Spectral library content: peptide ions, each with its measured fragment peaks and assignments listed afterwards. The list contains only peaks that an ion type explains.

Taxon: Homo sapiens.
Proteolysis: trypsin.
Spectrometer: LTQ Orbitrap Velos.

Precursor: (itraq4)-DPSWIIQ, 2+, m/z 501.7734
130.050; 88 [y1-NH3+]
147.076; 100 [y1+]
157.097; 2 [int. PS-CO]
159.092; 19 [imm. W]
185.092; 5 [int. PS]
243.136; 3 [y2-NH3+]
246.124; 1 [int. SW-CO]
260.137; 74 [b1+]
274.121; 1 [int. SW]
353.161; 11 [int. PSW-H2O]
357.191; 3 [b2+]
371.172; 8 [int. PSW]
416.227; 7 [a3+]
426.211; 43 [b3-H2O+]
444.223; 54 [b3+]
602.306; 41 [a4+]
612.290; 22 [b4-H2O+]
630.301; 17 [b4+]
715.390; 2 [a5+]
743.382; 2 [b5+]
P(correct): 95%

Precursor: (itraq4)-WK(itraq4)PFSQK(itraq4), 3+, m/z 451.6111
120.082; 7 [imm. F]
145.110; 44 [intact tag]
291.219; 57 [y1+]
302.201; 36 [b2++]
331.194; 17 [b1+]
375.722; 5 [y5++]
401.268; 6 [y2-H2O+]
402.251; 14 [y2-NH3+]
419.280; 9 [y2+]
424.264; 14 [b4++]
445.942; 11 [precursor-NH3+++]
467.781; 5 [b5++]
488.299; 5 [y3-H2O+]
506.313; 49 [y3+]
511.823; 46 [y6++]
603.394; 9 [b2+]
604.364; 7 [int. K(itraq4)PFS]
653.384; 20 [y4+]
732.426; 6 [y5-H2O+]
733.414; 6 [y5-NH3+]
750.437; 100 [y5+]
P(correct): 90%

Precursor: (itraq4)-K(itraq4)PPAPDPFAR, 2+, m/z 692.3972
112.086; 1 [imm. R-NH3]
120.080; 5 [imm. F]
141.101; 2 [int. PA-CO]
145.107; 6 [intact tag]
157.107; 1 [y1-H2O+]
158.091; 3 [y1-NH3+]
169.096; 4 [int. PA]
175.118; 17 [y1+]
195.111; 2 [int. PP]
213.085; 3 [int. PD]
217.132; 9 [int. PF-CO]
219.111; 1 [int. FA]
229.128; 3 [y2-NH3+]
245.127; 9 [int. PF]
246.154; 3 [y2+]
266.148; 5 [int. PPA]
284.123; 1 [int. APD]
316.163; 5 [int. PFA]
363.200; 1 [int. PPAP]
376.195; 3 [y3-NH3+]
381.174; 4 [int. PAPD]
389.308; 2 [a1+]
417.304; 4 [b1+]
447.765; 3 [b6++]
472.263; 3 [y4-H2O+]
473.247; 11 [y4-NH3+]
478.226; 21 [int. PPAPD]
490.274; 100 [y4+]
528.243; 1 [int. PDPFA]
588.272; 1 [y5-NH3+]
702.352; 2 [y6+]
773.385; 1 [y7+]
870.441; 3 [y8+]
950.475; 1 [y9-NH3+]
967.493; 9 [y9+]
P(correct): 99%

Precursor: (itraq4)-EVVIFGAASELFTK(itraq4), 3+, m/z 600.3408
102.055; 8 [imm. E]
120.081; 45 [imm. F]
145.108; 21 [intact tag]
159.076; 6 [int. AS]
199.071; 9 [int. SE-H2O]
217.082; 11 [int. SE]
274.153; 9 [b1+]
291.215; 100 [y1+]
373.221; 11 [b2+]
392.263; 54 [y2+]
472.289; 62 [b3+]
521.321; 9 [y3-H2O+]
539.332; 79 [y3+]
585.374; 67 [b4+]
652.418; 30 [y4+]
732.445; 15 [b5+]
781.457; 5 [y5+]
789.465; 53 [b6+]
860.502; 22 [b7+]
868.491; 9 [y6+]
P(correct): 99%